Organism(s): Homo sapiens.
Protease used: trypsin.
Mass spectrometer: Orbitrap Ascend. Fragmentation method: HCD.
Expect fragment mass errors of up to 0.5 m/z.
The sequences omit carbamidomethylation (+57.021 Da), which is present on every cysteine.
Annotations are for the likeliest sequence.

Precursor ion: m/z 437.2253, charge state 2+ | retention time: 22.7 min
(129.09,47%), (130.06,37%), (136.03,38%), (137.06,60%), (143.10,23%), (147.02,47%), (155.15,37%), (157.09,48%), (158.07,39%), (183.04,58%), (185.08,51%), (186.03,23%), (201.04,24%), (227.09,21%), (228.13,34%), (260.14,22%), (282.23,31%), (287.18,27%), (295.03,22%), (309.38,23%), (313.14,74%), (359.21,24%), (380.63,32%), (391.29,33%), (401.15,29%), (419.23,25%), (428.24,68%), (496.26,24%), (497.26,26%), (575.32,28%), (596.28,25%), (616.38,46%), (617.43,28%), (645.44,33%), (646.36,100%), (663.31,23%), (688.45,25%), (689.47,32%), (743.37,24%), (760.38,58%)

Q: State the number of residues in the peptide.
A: It contains 7 residues.

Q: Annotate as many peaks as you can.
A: 185.08 y1, 313.14 y2, 575.32 y4, 646.36 y5, 760.38 y6, 380.63 y6^2+, 228.13 b2, 689.47 b6, 743.37 y6-NH3

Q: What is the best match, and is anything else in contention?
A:
- LNAFDQR(+10.01): 99%

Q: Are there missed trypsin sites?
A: Missed sites: 0.